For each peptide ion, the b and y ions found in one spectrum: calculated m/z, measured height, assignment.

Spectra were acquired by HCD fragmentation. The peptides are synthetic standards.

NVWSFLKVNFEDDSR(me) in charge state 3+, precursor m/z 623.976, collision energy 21
214.119 , 23 "b2"
276.167 , 3 "y2"
400.198 , 6 "b3"
487.230 , 2 "b4"
506.221 , 2 "y4"
562.273 , 2 "y9^2"
618.815 , 4 "y10^2"
635.263 , 3 "y5"
692.349 , 8 "y11^2"
735.865 , 31 "y12^2"
782.332 , 2 "y6"
828.904 , 100 "y13^2"
896.374 , 2 "y7"
995.443 , 1 "y8"

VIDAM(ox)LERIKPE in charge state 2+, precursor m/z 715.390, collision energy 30
148.060 , 3 "y1"
213.160 , 12 "b2"
245.113 , 100 "y2"
328.187 , 8 "b3"
373.208 , 7 "y3"
399.224 , 3 "b4"
472.747 , 2 "b8^2"
546.259 , 2 "b5"
551.800 , 7 "y9^2"
593.337 , 4 "b10^2"
609.313 , 13 "y10^2"
641.863 , 6 "b11^2"
642.393 , 6 "y5"
659.343 , 4 "b6"
771.436 , 4 "y6"
884.520 , 6 "y7"
944.487 , 4 "b8"
1031.555 , 3 "y8"
1057.571 , 8 "b9"
1102.593 , 3 "y9"
1185.666 , 37 "b10"
1217.620 , 13 "y10"

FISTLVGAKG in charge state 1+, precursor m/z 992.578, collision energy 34
204.134 , 45 "y2"
261.160 , 100 "b2"
275.171 , 16 "y3"
332.193 , 85 "y4"
348.192 , 26 "b3"
449.239 , 63 "b4"
562.324 , 20 "b5"
645.393 , 13 "y7"
661.392 , 6 "b6"
732.425 , 21 "y8"

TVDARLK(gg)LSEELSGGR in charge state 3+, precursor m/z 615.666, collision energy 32
175.119 , 3 "y1"
201.123 , 14 "b2"
289.162 , 4 "y3"
316.150 , 2 "b3"
376.194 , 12 "y4"
449.759 , 3 "b7^2"
489.278 , 12 "y5"
543.289 , 3 "b5"
618.321 , 13 "y6"
656.373 , 2 "b6"
729.905 , 4 "y12^2"
747.363 , 8 "y7"
765.423 , 20 "y13^2"
822.937 , 100 "y14^2"
834.395 , 16 "y8"
872.471 , 7 "y15^2"
898.510 , 7 "b7"
947.479 , 6 "y9"
1011.595 , 2 "b8"
1189.617 , 1 "y10"

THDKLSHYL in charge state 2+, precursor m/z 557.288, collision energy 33
132.102 , 6 "y1"
239.114 , 100 "b2"
295.165 , 34 "y2"
354.141 , 21 "b3"
410.209 , 45 "b7^2"
432.224 , 26 "y3"
482.236 , 8 "b4"
491.741 , 35 "b8^2"
506.764 , 46 "y8^2"
519.256 , 15 "y4"
595.320 , 6 "b5"
632.340 , 8 "y5"
760.435 , 16 "y6"
819.411 , 18 "b7"
875.462 , 46 "y7"

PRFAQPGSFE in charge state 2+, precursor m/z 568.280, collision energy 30
148.060 , 74 "y1"
254.161 , 4 "b2"
295.129 , 44 "y2"
300.666 , 2 "b5^2"
349.193 , 6 "b6^2"
377.703 , 11 "b7^2"
382.161 , 3 "y3"
421.219 , 14 "b8^2"
439.182 , 2 "y4"
472.267 , 12 "b4"
494.754 , 3 "b9^2"
536.235 , 53 "y5"
600.325 , 100 "b5"
754.399 , 18 "b7"
841.432 , 31 "b8"
988.500 , 14 "b9"

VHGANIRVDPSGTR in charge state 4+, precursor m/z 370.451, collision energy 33
175.119 , 33 "y1"
237.135 , 61 "b2"
259.140 , 7 "y5^2"
276.167 , 13 "y2"
294.156 , 7 "b3"
333.188 , 100 "y3"
334.189 , 13 "y9^3"
365.193 , 4 "b4"
372.204 , 2 "y10^3"
374.714 , 12 "b7^2"
420.220 , 36 "y4"
424.248 , 2 "b8^2"
444.238 , 2 "y8^2"
479.236 , 5 "b5"
481.762 , 44 "b9^2"
517.273 , 5 "y5"
530.288 , 3 "b10^2"
962.517 , 2 "b9"

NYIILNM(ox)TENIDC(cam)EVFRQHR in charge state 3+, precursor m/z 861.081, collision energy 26
175.119 , 3 "y1"
278.114 , 47 "b2"
391.198 , 76 "b3"
504.282 , 22 "b4"
566.277 , 5 "y8^2"
617.366 , 5 "b5"
623.791 , 3 "y9^2"
680.333 , 1 "y10^2"
737.354 , 4 "y11^2"
801.876 , 6 "y12^2"
852.400 , 22 "y13^2"
878.444 , 1 "b7"
925.917 , 17 "y14^2"
982.939 , 78 "y15^2"
1039.481 , 95 "y16^2"
1096.023 , 100 "y17^2"
1131.548 , 3 "y8"
1152.565 , 38 "y18^2"

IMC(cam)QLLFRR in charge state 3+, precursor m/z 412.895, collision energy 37
166.114 , 1 "y2^2"
175.119 , 98 "y1"
239.648 , 2 "y3^2"
245.132 , 4 "b2"
296.190 , 6 "y4^2"
331.220 , 4 "y2"
352.732 , 13 "y5^2"
416.761 , 17 "y6^2"
478.288 , 11 "y3"
496.777 , 100 "y7^2"
533.221 , 6 "b4"
562.297 , 88 "y8^2"
591.373 , 12 "y4"
704.457 , 10 "y5"
832.515 , 7 "y6"

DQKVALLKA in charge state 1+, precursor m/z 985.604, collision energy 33
218.150 , 32 "y2"
244.093 , 49 "b2"
331.234 , 14 "y3"
372.188 , 41 "b3"
444.318 , 14 "y4"
471.256 , 84 "b4"
515.355 , 45 "y5"
542.293 , 100 "b5"
614.424 , 15 "y6"
655.377 , 85 "b6"
742.519 , 8 "y7"
768.461 , 60 "b7"